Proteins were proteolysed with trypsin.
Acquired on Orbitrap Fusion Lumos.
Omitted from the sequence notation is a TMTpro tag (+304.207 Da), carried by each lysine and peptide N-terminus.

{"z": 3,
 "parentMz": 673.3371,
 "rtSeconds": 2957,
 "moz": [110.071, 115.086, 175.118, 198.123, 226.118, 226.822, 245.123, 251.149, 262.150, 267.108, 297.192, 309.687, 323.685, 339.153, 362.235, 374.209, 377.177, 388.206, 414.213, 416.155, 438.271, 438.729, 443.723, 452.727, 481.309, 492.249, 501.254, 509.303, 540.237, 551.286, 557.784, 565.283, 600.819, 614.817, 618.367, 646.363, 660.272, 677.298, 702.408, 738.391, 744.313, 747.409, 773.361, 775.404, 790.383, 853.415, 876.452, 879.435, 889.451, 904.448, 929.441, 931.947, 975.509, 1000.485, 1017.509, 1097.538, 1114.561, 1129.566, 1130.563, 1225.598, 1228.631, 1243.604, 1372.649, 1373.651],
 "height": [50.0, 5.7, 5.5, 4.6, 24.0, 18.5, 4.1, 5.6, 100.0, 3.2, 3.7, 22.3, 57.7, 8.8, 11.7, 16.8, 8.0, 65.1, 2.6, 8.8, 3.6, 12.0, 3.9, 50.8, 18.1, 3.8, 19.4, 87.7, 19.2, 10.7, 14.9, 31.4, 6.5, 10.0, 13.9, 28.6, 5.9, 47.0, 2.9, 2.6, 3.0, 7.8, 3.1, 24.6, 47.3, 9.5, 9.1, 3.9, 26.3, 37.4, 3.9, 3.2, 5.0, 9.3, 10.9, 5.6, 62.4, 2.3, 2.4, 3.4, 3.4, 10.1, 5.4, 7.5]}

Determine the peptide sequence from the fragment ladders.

Precursor record: m/z 673.3371 | charge 3+ | neutral mass 2016.989 Da.

y ladder, read from the C-terminal end, beginning with water plus a proton (19.018):
y1 175.118: +156.100 = R
y2 262.150: +87.032 = S
y3 377.177: +115.027 = D
y4 540.237: +163.060 = Y
y5 677.298: +137.061 = H
y6 790.383: +113.085 = L/I
y7 889.451: +99.068 = V
y8 1017.509: +128.058 = Q
y9 1114.561: +97.052 = P
y10 1243.604: +129.043 = E
y11 1372.649: +129.045 = E
Beyond the last y ion, up to the whole peptide (MH+): 645.35 = an open gap

b series (read from the N-terminus; start 1.007, a proton):
b1 362.235: +361.228 = G with the terminal +304.21
b2 509.303: +147.068 = F
b3 646.363: +137.060 = H
b4 775.404: +129.041 = E
b5 904.448: +129.044 = E
b7 1129.566: +225.118 = tentatively P + Q, order unknown
b8 1228.631: +99.065 = V

The peptide that matches is GFHEEPQVLHYDSR, with a calculated mass of 2016.998 Da. The masses do not tell L from I, so that choice is not read from the ladders.

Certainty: firm, 99%
Annotation: 175.118: y1, 262.150: y2, 377.177: y3, 540.237: y4, 677.298: y5, 339.153: y5^2, 790.383: y6, 889.451: y7, 1017.509: y8, 1114.561: y9, 557.784: y9^2, 1243.604: y10, 1372.649: y11, 362.235: b1, 509.303: b2, 646.363: b3, 323.685: b3^2, 775.404: b4, 388.206: b4^2, 904.448: b5, 452.727: b5^2, 501.254: b6^2, 1129.566: b7, 565.283: b7^2, 1228.631: b8, 614.817: b8^2, 245.123: y2-NH3, 660.272: y5-NH3, 773.361: y6-NH3, 1000.485: y8-NH3, 1097.538: y9-NH3, 1225.598: y10-H2O, 443.723: b5-H2O^2, 492.249: b6-H2O^2, 481.309: a2, 618.367: a3, 747.409: a4, 876.452: a5, 198.123: int PQ-CO, 226.118: int PQ, 251.149: int LH, 267.108: int HE, 414.213: int LHY, 416.155: int HYD, 438.271: int PQVL, 738.391: int PQVLHY, 110.071: H immonium, 1130.563: b7 iso1, 1373.651: y11 iso1